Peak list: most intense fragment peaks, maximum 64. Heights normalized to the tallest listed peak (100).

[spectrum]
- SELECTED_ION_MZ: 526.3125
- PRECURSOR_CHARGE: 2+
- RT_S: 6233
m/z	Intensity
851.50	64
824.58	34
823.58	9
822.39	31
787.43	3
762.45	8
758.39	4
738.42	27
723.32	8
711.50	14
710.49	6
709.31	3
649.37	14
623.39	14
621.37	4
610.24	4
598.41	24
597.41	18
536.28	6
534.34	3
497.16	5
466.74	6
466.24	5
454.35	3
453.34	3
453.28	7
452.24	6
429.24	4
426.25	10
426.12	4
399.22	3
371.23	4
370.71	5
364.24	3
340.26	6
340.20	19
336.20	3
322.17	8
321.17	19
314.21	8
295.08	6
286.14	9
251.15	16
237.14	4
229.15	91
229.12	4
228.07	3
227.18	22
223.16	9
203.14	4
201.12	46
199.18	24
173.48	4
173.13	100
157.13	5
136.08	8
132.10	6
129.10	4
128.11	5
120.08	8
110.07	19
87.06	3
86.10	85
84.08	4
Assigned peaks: 86.10 = imm(L/I), 110.07 = imm(H), 173.13 = a2, 201.12 = b2, 203.14 = y2, 223.16 = int. IH-CO, 229.12 = int. LD, 251.15 = int. IH, 286.14 = int. LDG, 314.21 = b3, 340.20 = y3, 364.24 = int. LIH, 399.22 = int. ILDG, 426.25 = y8++, 429.24 = b4, 453.28 = y4, 623.39 = y6, 738.42 = y7, 851.50 = y8
Top hit: SILDGLIHLA
How sure: 0.99
Could also be: none
Modified residues: none; Formula: C48H82N12O14; Theoretical neutral mass: 1050.6073 Da; Mass error: +2.9 ppm; Share of listed intensity explained: 49%; Source protein: Importin-9 (IPO9, Q96P70); Neutral mass: 1050.610 Da; Order not shown by the fragments: S1-I2, G5-L6, L9-A10
Probably co-isolated: LLLLPRVLL [z=2] - 132.10 = y1, 227.18 = b2, 340.26 = b3, 453.34 = b4, 597.41 = y5, 710.49 = y6, 823.58 = y7

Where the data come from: Origin (species): Homo sapiens. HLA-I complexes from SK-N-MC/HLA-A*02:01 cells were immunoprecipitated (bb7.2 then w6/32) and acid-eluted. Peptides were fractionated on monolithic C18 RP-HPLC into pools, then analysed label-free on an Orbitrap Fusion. Conditions of this sample: run type: fraction series; strain: SK-N-MC expressing HLA-A*02:01; material: cells; health: Ewing sarcoma; treatment: interferon gamma; dose: 100 IU/mL; time: 24 h; extract: HLA class I peptides (bb7.2 immunoprecipitation); fraction: 3. Proteolytic digestion was not part of the sample preparation. Which instrument and fragmentation? Orbitrap Fusion and HCD.